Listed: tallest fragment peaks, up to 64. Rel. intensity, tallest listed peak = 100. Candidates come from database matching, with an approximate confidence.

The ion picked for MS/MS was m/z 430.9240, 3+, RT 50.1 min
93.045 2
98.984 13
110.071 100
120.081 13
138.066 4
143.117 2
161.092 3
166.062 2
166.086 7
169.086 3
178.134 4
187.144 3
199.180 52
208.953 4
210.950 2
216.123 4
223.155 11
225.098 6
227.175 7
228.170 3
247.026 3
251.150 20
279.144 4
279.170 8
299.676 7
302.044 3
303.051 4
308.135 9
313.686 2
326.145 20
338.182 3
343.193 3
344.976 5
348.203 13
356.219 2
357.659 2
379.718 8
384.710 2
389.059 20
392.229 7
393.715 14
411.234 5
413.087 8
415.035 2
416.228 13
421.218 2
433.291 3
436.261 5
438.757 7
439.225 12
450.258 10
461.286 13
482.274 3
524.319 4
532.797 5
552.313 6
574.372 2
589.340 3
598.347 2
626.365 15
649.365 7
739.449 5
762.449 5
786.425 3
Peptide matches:
1) LITSHLPIHLF (99%)
Mods: none
Molecular formula: C63H99N15O14
Precursor error: +0.4 ppm
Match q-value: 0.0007
Specificity: one end was not made by the enzyme
Residues whose order the peaks leave open: none
Annotation: y1 +F at 166.086 | y2 +L at 279.170 | y3 +H at 416.228 | y5 +PI at 626.365 | y5(2+) at 313.686 | y6 +L at 739.449 | y7(2+) +H at 438.757 | y8(2+) +S at 482.274 | y9(2+) +T at 532.797 | y10(2+) +I at 589.340 | b2 +LI at 227.175 | b5 +TSH at 552.313 | b7 +LP at 762.449 | a2 at 199.180 | a5 at 524.319 | int(HL-CO) at 223.155 | int(SH) at 225.098 | int(HL) at 251.150 | int(TSH-H2O) at 308.135 | int(TSH) at 326.145 | int(SHL) at 338.182 | int(HLP) at 348.203 | int(HLPI) at 461.286 | imm. H at 110.071 | imm. F at 120.081

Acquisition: The sample: material: liver. The protein sample was treated with trypsin for digestion. Precursors were fragmented using HCD.